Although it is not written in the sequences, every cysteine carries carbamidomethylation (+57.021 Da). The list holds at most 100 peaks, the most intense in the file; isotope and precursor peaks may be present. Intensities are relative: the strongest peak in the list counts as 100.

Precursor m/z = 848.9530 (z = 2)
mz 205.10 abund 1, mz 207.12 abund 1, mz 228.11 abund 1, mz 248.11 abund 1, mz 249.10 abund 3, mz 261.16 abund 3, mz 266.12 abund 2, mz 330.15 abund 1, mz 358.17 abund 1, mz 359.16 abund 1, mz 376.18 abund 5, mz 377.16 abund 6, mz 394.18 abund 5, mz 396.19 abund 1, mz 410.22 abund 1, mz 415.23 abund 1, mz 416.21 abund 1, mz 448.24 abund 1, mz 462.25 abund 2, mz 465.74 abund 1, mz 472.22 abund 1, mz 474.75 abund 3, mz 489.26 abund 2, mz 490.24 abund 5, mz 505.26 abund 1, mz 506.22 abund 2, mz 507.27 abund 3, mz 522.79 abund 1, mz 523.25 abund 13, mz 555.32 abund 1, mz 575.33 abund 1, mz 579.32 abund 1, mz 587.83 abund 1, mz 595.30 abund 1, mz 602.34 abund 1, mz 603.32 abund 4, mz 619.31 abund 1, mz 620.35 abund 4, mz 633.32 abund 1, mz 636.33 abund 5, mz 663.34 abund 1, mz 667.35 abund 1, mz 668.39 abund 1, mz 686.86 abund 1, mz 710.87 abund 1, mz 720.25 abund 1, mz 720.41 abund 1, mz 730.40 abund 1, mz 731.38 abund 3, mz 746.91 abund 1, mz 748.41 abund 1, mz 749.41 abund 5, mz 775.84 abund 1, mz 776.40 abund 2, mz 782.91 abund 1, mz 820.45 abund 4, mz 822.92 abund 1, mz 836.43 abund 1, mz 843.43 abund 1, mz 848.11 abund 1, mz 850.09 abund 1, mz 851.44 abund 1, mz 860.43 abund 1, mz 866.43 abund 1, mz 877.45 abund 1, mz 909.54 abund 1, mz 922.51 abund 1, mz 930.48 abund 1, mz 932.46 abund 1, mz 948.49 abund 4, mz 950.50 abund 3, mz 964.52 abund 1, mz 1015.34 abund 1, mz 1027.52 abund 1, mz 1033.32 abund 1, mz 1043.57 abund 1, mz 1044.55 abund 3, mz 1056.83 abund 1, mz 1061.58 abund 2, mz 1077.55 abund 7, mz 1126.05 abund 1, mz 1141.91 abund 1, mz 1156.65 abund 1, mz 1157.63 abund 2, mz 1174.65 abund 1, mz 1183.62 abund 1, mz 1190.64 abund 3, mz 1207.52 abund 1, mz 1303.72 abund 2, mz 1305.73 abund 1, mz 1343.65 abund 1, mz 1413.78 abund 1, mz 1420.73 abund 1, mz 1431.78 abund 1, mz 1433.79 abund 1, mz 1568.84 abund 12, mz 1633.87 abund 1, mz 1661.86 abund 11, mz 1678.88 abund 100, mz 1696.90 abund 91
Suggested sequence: QHQLIQEALIFDNK
Confidence: 0.99
Error: -1.8 ppm
Explained intensity: 59%
Bond coverage: 12 of 13
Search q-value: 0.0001
Source protein: Alpha-actinin-4 (Actn4, P57780)
Observed mass: 1695.891 Da
Cleavage: one end was not made by the enzyme
Fragment ions: 248.11 b2-H2O, 249.10 b2-NH3, 261.16 y2, 266.12 b2, 358.17 y3-H2O, 359.16 y3-NH3, 376.18 y3, 377.16 b3-NH3, 394.18 b3, 465.74 b8-H2O++, 474.75 b8++, 489.26 b4-H2O, 490.24 b4-NH3, 506.22 y4-NH3, 507.27 b4, 523.25 y4, 579.32 b10-NH3++, 587.83 b10++, 602.34 b5-H2O, 603.32 b5-NH3, 619.31 y5-NH3, 620.35 b5, 636.33 y5, 730.40 b6-H2O, 731.38 b6-NH3, 748.41 b6, 749.41 y6, 776.40 y13-NH3++, 820.45 y7, 860.43 b7-NH3, 877.45 b7, 930.48 b8-H2O, 932.46 y8-NH3, 948.49 b8, 1043.57 b9-H2O, 1044.55 b9-NH3, 1061.58 b9, 1077.55 y9, 1156.65 b10-H2O, 1157.63 b10-NH3, 1174.65 b10, 1190.64 y10, 1303.72 y11, 1413.78 y12-H2O, 1431.78 y12, 1568.84 y13, 1696.90 precursor

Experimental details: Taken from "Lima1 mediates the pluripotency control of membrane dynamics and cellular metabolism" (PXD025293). Organism(s): Mus musculus. The sample: treatment: proximity-dependent biotinylation of Lima1 interactors; extract: anti-biotin antibody enrichment of biotinylated peptides. The enzyme used for digestion was trypsin. Acquired on timsTOF Pro. Where isotope peaks gave a fragment's charge, it was converted to its singly charged m/z.